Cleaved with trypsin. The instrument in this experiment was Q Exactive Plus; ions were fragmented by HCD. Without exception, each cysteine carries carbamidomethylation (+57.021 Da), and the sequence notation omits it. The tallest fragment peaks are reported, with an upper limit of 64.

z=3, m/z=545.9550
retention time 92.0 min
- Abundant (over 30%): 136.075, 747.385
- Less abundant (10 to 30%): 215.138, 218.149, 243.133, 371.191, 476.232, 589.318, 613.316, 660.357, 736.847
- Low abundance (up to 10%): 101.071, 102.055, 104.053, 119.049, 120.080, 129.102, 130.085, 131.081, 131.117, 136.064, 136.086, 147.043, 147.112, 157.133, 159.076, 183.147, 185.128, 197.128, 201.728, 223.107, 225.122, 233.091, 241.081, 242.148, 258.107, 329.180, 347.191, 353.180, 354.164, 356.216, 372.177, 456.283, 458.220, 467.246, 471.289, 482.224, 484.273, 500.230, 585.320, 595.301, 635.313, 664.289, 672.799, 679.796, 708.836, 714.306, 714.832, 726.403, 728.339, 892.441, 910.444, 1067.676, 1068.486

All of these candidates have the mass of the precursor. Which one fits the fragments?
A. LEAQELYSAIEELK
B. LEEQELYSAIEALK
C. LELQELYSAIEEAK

Choice C (LELQELYSAIEEAK). Matched b and y ions: 2 for A, 4 for B and 13 for C.

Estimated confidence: 99%
Annotation: y1+ = 147.11, y2+ = 218.15, y3+ = 347.19, y4+ = 476.23, y5+ = 589.32, y6+ = 660.36, y7+ = 747.39, y8+ = 910.44, b2+ = 243.13, b3+ = 356.22, b4+ = 484.27, b5+ = 613.32, b6+ = 726.40, y1-H2O+ = 129.10, y1-NH3+ = 130.09, y3-H2O+ = 329.18, y4-H2O+ = 458.22, y8-H2O+ = 892.44, b2-H2O+ = 225.12, b4-NH3+ = 467.25, b5-H2O+ = 595.30, a2+ = 215.14, a4+ = 456.28, a5+ = 585.32, internal SA-CO = 131.08, internal AI-CO = 157.13, internal SA = 159.08, internal AI = 185.13, internal LQ = 242.15, internal QE = 258.11, internal ELQ-H2O = 353.18, internal IEE-H2O = 354.16, internal ELQ = 371.19, internal IEE = 372.18, internal ELQE = 500.23, imm. Q = 101.07, imm. E = 102.06, imm. Y = 136.08